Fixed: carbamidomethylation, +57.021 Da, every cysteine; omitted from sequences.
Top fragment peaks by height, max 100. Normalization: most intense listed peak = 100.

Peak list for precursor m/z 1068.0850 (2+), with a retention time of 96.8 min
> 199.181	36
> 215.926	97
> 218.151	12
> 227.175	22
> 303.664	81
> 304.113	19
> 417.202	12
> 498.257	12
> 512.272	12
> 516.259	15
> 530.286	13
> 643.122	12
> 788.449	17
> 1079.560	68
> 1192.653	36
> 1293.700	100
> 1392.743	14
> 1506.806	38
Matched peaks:
218.151 y2 +AK
788.449 y7
1079.560 y9 +YQ
1192.653 y10 +L
1293.700 y11 +T
1506.806 y13 +NV
227.175 b2 +IL
530.286 b5 +TSD
512.272 b5-H2O
199.181 a2
304.113 internal TSD
Top candidate: ILTSDVNVTLYQTNELLAK
How sure: highly likely, 90%
Chemical formula: C95H159N23O32 | Precursor neutral mass: 2134.155 Da | Stretches of unproven order: T3-D5, N7-V8, Y11-Q12, T13-L17, A18-K19

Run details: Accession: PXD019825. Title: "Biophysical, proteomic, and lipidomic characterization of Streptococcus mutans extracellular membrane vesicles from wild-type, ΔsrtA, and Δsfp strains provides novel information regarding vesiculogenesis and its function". Organism of origin: Streptococcus mutans serotype C. The proteins had been digested by trypsin. The instrument was Q Exactive HF.